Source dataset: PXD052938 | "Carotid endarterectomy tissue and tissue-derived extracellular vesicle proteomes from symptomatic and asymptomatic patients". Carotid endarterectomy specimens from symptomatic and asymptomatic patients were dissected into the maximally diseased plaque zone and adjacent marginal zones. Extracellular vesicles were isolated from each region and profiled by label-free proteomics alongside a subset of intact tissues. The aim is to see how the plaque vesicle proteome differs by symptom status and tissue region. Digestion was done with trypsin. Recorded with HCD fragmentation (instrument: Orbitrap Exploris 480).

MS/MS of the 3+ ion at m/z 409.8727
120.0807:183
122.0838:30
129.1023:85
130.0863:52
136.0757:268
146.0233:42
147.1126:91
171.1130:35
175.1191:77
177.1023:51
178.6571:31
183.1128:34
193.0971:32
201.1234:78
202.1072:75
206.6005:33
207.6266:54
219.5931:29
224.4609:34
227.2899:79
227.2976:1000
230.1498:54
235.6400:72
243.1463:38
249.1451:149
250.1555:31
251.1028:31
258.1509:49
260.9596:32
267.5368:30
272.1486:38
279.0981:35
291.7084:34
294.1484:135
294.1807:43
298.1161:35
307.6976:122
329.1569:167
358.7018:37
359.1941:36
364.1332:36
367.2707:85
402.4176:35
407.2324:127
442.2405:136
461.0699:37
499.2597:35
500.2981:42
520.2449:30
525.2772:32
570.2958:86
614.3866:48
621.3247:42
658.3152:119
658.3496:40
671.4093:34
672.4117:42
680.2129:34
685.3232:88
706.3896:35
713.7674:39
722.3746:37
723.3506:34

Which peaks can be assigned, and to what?
147.1126 is y1 +K, 294.1484 is y2 +M[+15.9949], 407.2324 is y3 +L, 570.2958 is y4 +Y, 685.3232 is y5 +D, 329.1569 is b3 +GRD, 442.2405 is b4 +L, 272.1486 is b5 2+ +T, 658.3152 is b6 +D, 129.1023 is y1-H2O, 130.0863 is y1-NH3, 230.1498 is y2-CH4SO, 621.3247 is y5-CH4SO, 722.3746 is y6-CH4SO, 525.2772 is b5-H2O, 136.0757 is imm(Y)

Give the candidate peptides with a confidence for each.
GRDLTDYLM[+15.9949]K (prob. 99%)

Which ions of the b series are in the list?
b3, b4, b5 and b6.

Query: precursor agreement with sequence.
With a calculated m/z of 409.8728, the error comes to -0.2 ppm.

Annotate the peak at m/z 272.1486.
The peak at m/z 272.1486 is the ion b5 2+, which here means the first 5 residues (GRDLT), charge 2+.